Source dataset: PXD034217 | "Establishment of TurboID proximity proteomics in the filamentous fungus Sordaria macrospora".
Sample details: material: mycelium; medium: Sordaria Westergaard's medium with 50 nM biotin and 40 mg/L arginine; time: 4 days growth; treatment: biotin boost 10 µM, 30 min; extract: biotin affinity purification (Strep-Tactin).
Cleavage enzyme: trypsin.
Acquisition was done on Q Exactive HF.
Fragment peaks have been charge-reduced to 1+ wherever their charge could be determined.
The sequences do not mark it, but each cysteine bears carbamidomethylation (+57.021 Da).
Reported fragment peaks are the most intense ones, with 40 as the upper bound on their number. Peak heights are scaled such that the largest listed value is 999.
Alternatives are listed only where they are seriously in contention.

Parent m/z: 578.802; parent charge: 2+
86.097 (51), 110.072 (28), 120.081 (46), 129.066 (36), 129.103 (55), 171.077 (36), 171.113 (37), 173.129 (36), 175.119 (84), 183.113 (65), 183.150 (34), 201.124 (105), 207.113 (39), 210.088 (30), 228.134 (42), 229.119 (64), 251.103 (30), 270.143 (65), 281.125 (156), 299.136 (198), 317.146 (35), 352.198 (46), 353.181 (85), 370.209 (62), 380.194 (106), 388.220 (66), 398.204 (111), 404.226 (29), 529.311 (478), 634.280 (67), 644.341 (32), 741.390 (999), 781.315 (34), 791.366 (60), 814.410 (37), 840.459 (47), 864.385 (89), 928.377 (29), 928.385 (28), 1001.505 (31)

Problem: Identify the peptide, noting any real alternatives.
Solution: AGSTVPDGPVTR [secure]

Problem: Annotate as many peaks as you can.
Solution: 741.390 = y(7), 529.311 = y(5), 299.136 = b(4)-H2O, 398.204 = b(5)-H2O, 201.124 = int(TV), 175.119 = y(1), 183.113 = int(TV-H2O), 840.459 = y(8), 129.066 = b(2), 173.129 = int(TV-CO), 317.146 = b(4), 644.341 = y(6)

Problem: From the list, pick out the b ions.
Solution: b2 and b4.

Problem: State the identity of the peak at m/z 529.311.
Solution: The peak at m/z 529.311 comes from y(5), that is, the last 5 residues (GPVTR), charge 1+.